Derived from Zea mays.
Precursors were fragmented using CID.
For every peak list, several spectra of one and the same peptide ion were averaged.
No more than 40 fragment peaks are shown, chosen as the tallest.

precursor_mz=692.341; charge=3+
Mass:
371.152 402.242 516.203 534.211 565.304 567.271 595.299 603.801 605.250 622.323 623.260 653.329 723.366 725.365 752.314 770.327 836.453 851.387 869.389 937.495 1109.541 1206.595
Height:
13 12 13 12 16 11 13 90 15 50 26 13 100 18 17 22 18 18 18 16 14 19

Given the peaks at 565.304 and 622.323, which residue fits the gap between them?
A difference of 57.019 is observed; it matches glycine (G), residue mass 57.021.

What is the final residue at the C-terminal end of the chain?
That is arginine (R).

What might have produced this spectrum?
  ESYTAAFVPGDTITGYGVAR	99%

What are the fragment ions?
402.242 y4 | 565.304 y5 +Y | 622.323 y6 +G | 723.366 y7 +T | 836.453 y8 +I | 937.495 y9 +T | 1109.541 y11 +GD | 1206.595 y12 +P | 603.801 y12^2 | 653.329 y13^2 +V | 623.260 b6 | 770.327 b7 +F | 869.389 b8 +V | 534.211 b5-H2O | 605.250 b6-H2O | 752.314 b7-H2O | 851.387 b8-H2O | 371.152 int PGDT

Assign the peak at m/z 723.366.
The ion y7 gives the peak at m/z 723.366; it corresponds to the last 7 residues (TGYGVAR), charge 1+.

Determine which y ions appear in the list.
y4, y5, y6, y7, y8, y9, y11, y12 and y13.